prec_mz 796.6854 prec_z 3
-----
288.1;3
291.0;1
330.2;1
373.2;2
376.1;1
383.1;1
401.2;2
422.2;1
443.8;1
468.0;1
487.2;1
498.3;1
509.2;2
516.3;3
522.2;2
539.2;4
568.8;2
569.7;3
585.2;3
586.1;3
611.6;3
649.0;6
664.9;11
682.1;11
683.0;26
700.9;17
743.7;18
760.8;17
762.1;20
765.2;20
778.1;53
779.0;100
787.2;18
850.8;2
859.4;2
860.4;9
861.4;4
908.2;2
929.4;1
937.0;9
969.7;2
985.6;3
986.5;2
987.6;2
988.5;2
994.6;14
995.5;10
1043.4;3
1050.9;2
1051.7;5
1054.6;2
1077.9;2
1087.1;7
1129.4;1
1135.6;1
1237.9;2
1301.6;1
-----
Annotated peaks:
860.4  y8
937.0  y18++
994.6  y19++
1050.9  y20++
288.1  b3
516.3  b5
1301.6  b13
765.2  b15++
985.6  y19-H2O++
861.4  y8 iso1
Putative IDs:
* SEAIDGN(deam)GEIKGENIDADN(deam)DGPR [0.85]
* SEAIDGN(deam)GEIKGEN(deam)IDADNDGPR [0.10]
The doubt is over which residue is modified.
Modified residues: deamidation on N7 and deamidation on N19
Formula: C95H150N28O44
Theoretical neutral mass: 2387.0361 Da
Error: -0.7 ppm
Bonds covered: 5 of 22
Protein: Transcription regulatory protein SNF2 (SNF2, P22082)
Protein positions: 1395-1417
Neutral mass: 2387.034 Da
Order not fixed by the main ion series: S1-A3, G6-E13, N14-I15, D16-R23

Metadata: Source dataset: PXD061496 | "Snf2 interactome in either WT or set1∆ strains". Sample species: Saccharomyces cerevisiae. Sample conditions: material: Snf2-GFP affinity purification; extract: GFP nanobody pull-down, in-gel trypsin digest. Proteins were digested with trypsin. Analysis was carried out on Orbitrap Fusion. Fragments were measured at unit resolution, so match them within 0.5 m/z.